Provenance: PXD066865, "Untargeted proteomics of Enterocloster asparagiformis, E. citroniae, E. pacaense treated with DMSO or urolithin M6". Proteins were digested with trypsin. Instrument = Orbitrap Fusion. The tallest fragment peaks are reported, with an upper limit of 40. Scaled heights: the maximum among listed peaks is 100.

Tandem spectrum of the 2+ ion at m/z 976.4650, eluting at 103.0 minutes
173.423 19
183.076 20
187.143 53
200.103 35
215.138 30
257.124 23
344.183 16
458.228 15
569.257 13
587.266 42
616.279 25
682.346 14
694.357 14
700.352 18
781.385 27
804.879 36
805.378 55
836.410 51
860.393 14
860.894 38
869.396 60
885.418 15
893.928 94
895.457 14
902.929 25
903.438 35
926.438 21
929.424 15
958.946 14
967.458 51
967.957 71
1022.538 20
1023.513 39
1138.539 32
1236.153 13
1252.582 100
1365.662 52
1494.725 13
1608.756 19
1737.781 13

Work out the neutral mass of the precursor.
1950.915 Da, found by subtracting 1.00728 from the m/z and multiplying the difference by 2.

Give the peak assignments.
694.36 -> y5 | 781.39 -> y6 +S | 1023.51 -> y8 +EL | 1138.54 -> y9 +D | 1252.58 -> y10 +N | 1365.66 -> y11 +I | 1494.73 -> y12 +E | 1608.76 -> y13 +N | 804.88 -> y13++ | 1737.78 -> y14 +E | 869.40 -> y14++ | 215.14 -> b2 +TL | 344.18 -> b3 +E | 458.23 -> b4 +N | 587.27 -> b5 +E | 700.35 -> b6 +I | 929.42 -> b8 +ND | 836.41 -> b14++ | 893.93 -> b15++ +D | 860.39 -> y14-H2O++ | 860.89 -> y14-NH3++ | 569.26 -> b5-H2O | 682.35 -> b6-H2O | 885.42 -> b15-NH3++ | 187.14 -> a2 | 967.46 -> prec-H2O++ | 967.96 -> prec-NH3++ | 805.38 -> y13++ isotope

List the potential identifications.
TLENEINDELSRKEDF
Certainty: 0.99

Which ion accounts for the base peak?
The peak at m/z 1252.582 is assigned to y10, which represents the last 10 residues (NDELSRKEDF), charge 1+.

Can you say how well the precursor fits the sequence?
The error is -0.8 ppm relative to the theoretical m/z of 976.4658.